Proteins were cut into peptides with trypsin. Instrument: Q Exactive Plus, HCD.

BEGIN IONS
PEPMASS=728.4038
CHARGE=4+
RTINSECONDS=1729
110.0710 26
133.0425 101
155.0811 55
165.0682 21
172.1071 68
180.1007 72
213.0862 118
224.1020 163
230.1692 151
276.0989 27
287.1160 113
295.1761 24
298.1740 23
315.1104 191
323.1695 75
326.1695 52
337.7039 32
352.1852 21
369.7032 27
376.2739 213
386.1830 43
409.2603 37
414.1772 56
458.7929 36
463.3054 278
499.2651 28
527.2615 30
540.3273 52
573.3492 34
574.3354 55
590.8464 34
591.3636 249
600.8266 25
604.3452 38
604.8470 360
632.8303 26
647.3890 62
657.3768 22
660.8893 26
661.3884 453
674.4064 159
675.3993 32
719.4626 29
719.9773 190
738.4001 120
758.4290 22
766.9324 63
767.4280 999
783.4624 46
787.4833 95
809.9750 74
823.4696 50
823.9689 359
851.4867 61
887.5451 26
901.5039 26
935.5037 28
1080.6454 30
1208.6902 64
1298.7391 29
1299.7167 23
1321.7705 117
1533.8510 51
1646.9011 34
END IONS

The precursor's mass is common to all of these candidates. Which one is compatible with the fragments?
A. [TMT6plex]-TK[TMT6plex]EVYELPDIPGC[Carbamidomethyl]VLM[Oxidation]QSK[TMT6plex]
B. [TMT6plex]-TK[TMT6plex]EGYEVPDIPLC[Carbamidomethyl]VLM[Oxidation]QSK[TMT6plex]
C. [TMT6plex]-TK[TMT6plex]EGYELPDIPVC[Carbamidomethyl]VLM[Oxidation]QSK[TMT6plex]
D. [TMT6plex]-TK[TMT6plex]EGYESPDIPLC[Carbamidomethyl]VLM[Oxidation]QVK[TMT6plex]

[TMT6plex]-TK[TMT6plex]EVYELPDIPGC[Carbamidomethyl]VLM[Oxidation]QSK[TMT6plex], labeled A. Matched b and y ions per candidate: 17 for A, 7 for B, 7 for C and 2 for D.

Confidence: very strong
Peak labels:
- b9^2+, 767.4280
- b7^2+, 661.3884
- b6^2+, 604.8470
- b10^2+, 823.9689
- y2, 463.3054
- y3, 591.3636
- y1, 376.2739
- PGC[Carbamidomethyl] internal, 315.1104
- whole tag, 230.1692
- y4, 738.4001
- PD internal, 213.0862
- b7, 1321.7705
- Imm-C(cam), 133.0425
- y5-CH4SO, 787.4833
- b6, 1208.6902
- y5, 851.4867
- PGC[Carbamidomethyl]V internal, 414.1772
- y3-NH3, 574.3354
- PG internal, 155.0811
- b5^2+, 540.3273
- LPD internal, 326.1695
- b9, 1533.8510
- b3^2+, 409.2603
- b4^2+, 458.7929
- y3-H2O, 573.3492
- y4-CH4SO^2+, 337.7039
- PGC[Carbamidomethyl]VL internal, 527.2615
- M[Oxidation]Q internal, 276.0989
- y4^2+, 369.7032
- y9^2+, 632.8303
- y9-CH4SO^2+, 600.8266
- b9-H2O^2+, 758.4290